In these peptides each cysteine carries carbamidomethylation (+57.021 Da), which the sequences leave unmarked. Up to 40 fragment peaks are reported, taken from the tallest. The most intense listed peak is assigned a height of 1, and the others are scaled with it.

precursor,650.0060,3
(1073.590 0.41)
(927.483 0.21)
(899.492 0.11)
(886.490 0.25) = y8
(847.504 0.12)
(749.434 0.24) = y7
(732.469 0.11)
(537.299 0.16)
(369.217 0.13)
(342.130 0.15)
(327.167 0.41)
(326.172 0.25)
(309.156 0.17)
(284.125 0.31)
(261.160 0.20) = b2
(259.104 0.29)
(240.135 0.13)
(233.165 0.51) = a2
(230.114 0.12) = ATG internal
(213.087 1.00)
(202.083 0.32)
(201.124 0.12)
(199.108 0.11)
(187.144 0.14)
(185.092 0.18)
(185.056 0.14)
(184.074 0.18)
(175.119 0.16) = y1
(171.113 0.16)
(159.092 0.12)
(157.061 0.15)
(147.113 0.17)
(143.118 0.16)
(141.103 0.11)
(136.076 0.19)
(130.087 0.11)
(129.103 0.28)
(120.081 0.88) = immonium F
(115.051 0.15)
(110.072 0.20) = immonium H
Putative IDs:
1. LFATGALCDLHVAFASVR (confidence 0.60)
Measured neutral mass: 1946.996 Da

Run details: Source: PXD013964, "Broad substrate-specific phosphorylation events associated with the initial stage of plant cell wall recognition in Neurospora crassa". Biological source: Neurospora crassa. Sample conditions: strain: FGSC 2489; genotype: wild type; medium: Vogel's salts, pre-grown on 2% sucrose; treatment: D-galacturonic acid + L-rhamnose; dose: 1 mM each; time: 2 minute. Proteins were proteolysed with trypsin. Tandem mass spectra were obtained on Q Exactive.